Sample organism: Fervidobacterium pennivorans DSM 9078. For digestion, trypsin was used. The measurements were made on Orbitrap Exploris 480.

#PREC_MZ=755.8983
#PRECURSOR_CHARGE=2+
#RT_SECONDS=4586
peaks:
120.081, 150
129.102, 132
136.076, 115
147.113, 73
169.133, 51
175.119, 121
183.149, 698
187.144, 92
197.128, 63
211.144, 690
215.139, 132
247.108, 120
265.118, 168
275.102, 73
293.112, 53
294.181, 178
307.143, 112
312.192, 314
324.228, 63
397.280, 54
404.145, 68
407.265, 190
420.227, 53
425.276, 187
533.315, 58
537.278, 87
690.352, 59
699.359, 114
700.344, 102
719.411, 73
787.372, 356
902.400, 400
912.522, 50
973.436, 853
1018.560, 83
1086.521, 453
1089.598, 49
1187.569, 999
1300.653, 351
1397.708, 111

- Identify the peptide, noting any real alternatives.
  #1 IPITIADSYGSAFR [0.99]

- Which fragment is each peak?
  1187.569 y11, 973.436 y9, 183.149 a2, 211.144 b2, 1086.521 y10, 902.400 y8, 787.372 y7, 1300.653 y12, 312.192 PIT internal, 407.265 b4-H2O, 425.276 b4, 294.181 PIT-H2O internal, 120.081 imm(F), 215.139 IT internal, 175.119 y1, 136.076 imm(Y), 699.359 y13++, 1397.708 y13, 700.344 y6, 187.144 IT-CO internal, 537.278 y5, 324.228 b3, 197.128 IT-H2O internal, 690.352 y13-H2O++, 397.280 a4

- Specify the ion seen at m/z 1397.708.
  The ion y13 gives the peak at m/z 1397.708; it corresponds to the last 13 residues (PITIADSYGSAFR), charge 1+.

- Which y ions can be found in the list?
  y1, y5, y6, y7, y8, y9, y10, y11, y12 and y13.

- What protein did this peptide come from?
  2-polyprenylphenol hydroxylase-like oxidoreductase (Ferpe_0434, H9UAN1), residues 50 to 63.

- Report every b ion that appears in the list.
  b2, b3 and b4.